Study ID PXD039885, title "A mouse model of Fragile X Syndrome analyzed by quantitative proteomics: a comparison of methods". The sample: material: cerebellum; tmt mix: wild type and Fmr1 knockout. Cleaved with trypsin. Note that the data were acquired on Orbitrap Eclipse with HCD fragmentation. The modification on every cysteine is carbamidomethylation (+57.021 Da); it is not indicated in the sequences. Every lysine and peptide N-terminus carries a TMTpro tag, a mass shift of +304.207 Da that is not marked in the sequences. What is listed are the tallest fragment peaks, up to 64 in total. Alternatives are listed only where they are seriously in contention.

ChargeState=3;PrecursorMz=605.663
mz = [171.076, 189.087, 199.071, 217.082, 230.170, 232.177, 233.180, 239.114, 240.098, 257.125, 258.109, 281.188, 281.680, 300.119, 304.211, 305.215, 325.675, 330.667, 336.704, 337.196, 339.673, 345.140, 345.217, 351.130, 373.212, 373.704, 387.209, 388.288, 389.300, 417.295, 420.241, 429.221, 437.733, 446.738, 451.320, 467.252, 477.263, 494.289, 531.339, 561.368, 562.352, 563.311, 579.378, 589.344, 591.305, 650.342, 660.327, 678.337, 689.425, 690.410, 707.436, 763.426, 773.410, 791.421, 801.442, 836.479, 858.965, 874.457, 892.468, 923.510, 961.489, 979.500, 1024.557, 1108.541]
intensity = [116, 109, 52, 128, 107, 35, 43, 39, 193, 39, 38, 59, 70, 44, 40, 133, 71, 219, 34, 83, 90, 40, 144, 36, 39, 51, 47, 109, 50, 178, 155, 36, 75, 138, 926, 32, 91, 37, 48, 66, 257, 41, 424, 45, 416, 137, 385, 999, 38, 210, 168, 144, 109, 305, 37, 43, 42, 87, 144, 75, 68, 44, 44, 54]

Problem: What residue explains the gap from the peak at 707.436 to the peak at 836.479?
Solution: Gap 129.043: glutamate (E), residue mass 129.043.

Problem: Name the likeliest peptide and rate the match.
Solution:
1) DGNSLTSEQQK | 0.99

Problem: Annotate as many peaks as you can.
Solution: 451.320 y1 | 579.378 y2 | 707.436 y3 | 836.479 y4 | 923.510 y5 | 1024.557 y6 | 420.241 b1 | 477.263 b2 | 591.305 b3 | 678.337 b4 | 791.421 b5 | 892.468 b6 | 979.500 b7 | 1108.541 b8 | 561.368 y2-H2O | 562.352 y2-NH3 | 281.680 y2-NH3(2+) | 689.425 y3-H2O | 690.410 y3-NH3 | 660.327 b4-H2O | 773.410 b5-H2O | 874.457 b6-H2O | 961.489 b7-H2O | 563.311 a3 | 650.342 a4 | 763.426 a5 | 171.076 int(TS-H2O) | 189.087 int(TS) | 199.071 int(SE-H2O) | 217.082 int(SE) | 240.098 int(EQ-H2O) | 257.125 int(QQ) | 258.109 int(EQ) | 345.140 int(SEQ) | 305.215 whole tag

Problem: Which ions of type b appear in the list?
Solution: b1, b2, b3, b4, b5, b6, b7 and b8.

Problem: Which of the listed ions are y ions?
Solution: y1, y2, y3, y4, y5 and y6.

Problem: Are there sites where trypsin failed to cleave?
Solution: No, none.

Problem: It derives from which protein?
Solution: Lysophospholipid acyltransferase 5 (Lpcat3, Q91V01), residues 165 to 175.